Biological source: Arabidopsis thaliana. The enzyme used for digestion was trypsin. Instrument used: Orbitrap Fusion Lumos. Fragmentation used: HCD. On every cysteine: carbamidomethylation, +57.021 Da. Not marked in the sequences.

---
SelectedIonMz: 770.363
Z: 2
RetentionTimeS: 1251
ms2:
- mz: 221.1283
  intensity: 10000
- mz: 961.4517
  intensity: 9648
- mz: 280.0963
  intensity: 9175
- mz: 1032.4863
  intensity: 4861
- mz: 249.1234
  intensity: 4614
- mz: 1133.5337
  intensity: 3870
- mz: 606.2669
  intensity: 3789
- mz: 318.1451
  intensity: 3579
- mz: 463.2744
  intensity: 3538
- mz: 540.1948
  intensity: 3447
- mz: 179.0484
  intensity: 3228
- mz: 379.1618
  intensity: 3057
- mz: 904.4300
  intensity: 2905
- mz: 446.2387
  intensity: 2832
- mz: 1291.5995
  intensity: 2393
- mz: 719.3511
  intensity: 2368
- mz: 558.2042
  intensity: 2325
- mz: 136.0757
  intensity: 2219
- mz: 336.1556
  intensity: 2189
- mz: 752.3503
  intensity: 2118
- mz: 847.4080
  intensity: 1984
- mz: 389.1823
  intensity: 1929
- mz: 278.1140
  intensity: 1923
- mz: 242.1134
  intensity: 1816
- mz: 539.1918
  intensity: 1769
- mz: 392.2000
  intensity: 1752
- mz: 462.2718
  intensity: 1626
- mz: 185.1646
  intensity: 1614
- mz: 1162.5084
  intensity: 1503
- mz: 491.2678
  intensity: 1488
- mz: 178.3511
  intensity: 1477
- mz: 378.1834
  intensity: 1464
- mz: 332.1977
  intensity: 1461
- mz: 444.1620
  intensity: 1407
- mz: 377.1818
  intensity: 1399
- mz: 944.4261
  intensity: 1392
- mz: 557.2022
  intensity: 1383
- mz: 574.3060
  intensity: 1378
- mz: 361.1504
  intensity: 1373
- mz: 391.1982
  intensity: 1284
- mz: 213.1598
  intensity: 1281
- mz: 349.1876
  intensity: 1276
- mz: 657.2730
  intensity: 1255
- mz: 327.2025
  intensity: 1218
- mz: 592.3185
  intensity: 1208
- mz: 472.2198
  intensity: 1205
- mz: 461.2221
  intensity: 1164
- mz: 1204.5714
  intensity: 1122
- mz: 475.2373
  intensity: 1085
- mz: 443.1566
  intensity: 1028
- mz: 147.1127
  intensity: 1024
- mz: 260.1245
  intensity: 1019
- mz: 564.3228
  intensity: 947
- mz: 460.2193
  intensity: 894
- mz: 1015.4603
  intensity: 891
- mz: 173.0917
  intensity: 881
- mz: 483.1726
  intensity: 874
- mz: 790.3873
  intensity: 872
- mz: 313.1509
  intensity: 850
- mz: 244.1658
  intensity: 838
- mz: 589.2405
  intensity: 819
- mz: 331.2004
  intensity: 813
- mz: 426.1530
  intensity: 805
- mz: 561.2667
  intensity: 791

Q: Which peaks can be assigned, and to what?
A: {"y1 +K": 147.1127, "y4 +NGQ": 446.2387, "y5 +C": 606.2669, "y6 +L": 719.3511, "y7 +A": 790.3873, "y8 +G": 847.4080, "y9 +G": 904.4300, "y10 +G": 961.4517, "y11 +A": 1032.4863, "y12 +T": 1133.5337, "y13 +A": 1204.5714, "y14 +S": 1291.5995, "b2 +TF": 249.1234, "b3 +S": 336.1556, "y5-17": 589.2405, "y10-17": 944.4261, "y11-17": 1015.4603, "b3-18": 318.1451, "b4-18": 389.1823, "b6-18": 561.2667, "a2": 221.1283, "internal AT": 173.0917, "internal SAT-18": 242.1134, "internal SAT": 260.1245}

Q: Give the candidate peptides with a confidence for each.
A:
#1 TFSATAGGGALCNGQK (99%)

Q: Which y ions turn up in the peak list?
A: y1, y4, y5, y6, y7, y8, y9, y10, y11, y12, y13 and y14.

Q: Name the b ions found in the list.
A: b2 and b3.

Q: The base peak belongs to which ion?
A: m/z 221.1283 represents a2, namely the first 2 residues (TF), charge 1+, minus CO.